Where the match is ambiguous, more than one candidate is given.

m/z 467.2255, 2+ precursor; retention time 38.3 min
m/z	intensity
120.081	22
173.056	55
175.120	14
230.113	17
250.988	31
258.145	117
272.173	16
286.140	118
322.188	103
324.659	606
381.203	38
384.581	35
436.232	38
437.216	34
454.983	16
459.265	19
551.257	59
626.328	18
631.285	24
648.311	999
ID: DGLPNN[Deamidated]FR
Estimated confidence: 0.60
Alternatives: DGLPN[Deamidated]NFR [0.35]
The site of the modification is ambiguous.
Source protein: Trafficking protein particle complex subunit 8 (TRAPPC8, Q9Y2L5); Protein's organism: Homo sapiens; Measured neutral mass: 932.436 Da
Marked peaks, assuming the first: 120.08 -> imm. F; 173.06 -> b2; 175.12 -> y1; 258.15 -> a3; 286.14 -> b3; 322.19 -> y2; 324.66 -> y5(2+); 381.20 -> y6(2+); 437.22 -> y3; 551.26 -> y4; 631.29 -> y5-NH3; 648.31 -> y5

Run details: The sample under study is from Homo sapiens. Proteins were subjected to digestion with trypsin. Fragmentation was done with HCD.